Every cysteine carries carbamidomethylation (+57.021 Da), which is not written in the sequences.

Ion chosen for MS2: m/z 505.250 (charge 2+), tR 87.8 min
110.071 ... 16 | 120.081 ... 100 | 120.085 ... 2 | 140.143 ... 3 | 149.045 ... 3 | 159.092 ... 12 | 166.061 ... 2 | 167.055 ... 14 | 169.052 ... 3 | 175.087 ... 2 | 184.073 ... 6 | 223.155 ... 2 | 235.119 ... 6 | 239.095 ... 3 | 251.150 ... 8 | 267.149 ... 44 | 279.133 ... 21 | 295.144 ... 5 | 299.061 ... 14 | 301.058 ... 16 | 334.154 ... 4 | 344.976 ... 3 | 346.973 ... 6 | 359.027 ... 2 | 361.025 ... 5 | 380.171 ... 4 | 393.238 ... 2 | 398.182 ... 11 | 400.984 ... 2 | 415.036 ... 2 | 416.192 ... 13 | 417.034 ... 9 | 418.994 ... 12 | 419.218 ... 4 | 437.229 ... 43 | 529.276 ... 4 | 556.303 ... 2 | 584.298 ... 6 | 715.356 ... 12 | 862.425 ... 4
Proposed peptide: FFWIHPY, 99%
Mods: none; Molecular formula: C55H64N10O9; Calculated mass: 1008.4858 Da; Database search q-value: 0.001; Species: Phaffia rhodozyma
Peaks accounted for:
110.071 ... 16 = H immonium | 120.081 ... 100 = F immonium | 120.085 ... 2 = none | 140.143 ... 3 = none | 149.045 ... 3 = none | 159.092 ... 12 = W immonium | 166.061 ... 2 = none | 167.055 ... 14 = none | 169.052 ... 3 = none | 175.087 ... 2 = none | 184.073 ... 6 = none | 223.155 ... 2 = internal IH-CO | 235.119 ... 6 = internal HP | 239.095 ... 3 = none | 251.150 ... 8 = internal IH | 267.149 ... 44 = a2 | 279.133 ... 21 = y2 | 295.144 ... 5 = b2 | 299.061 ... 14 = none | 301.058 ... 16 = none | 334.154 ... 4 = internal FW | 344.976 ... 3 = none | 346.973 ... 6 = none | 359.027 ... 2 = none | 361.025 ... 5 = none | 380.171 ... 4 = none | 393.238 ... 2 = none | 398.182 ... 11 = y3-H2O | 400.984 ... 2 = none | 415.036 ... 2 = none | 416.192 ... 13 = y3 | 417.034 ... 9 = none | 418.994 ... 12 = none | 419.218 ... 4 = none | 437.229 ... 43 = internal WIH | 529.276 ... 4 = y4 | 556.303 ... 2 = none | 584.298 ... 6 = internal FWIH | 715.356 ... 12 = y5 | 862.425 ... 4 = y6

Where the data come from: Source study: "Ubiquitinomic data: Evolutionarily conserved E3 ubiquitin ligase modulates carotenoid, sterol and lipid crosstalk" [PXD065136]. Organism: Phaffia rhodozyma. Sample conditions: strain: CBS 6938; genotype: wild type; material: cells; time: 12 h culture; extract: K-ε-GG ubiquitin remnant peptide enrichment. Digestion protease: trypsin. How were the spectra acquired? On Q Exactive HF-X, using HCD.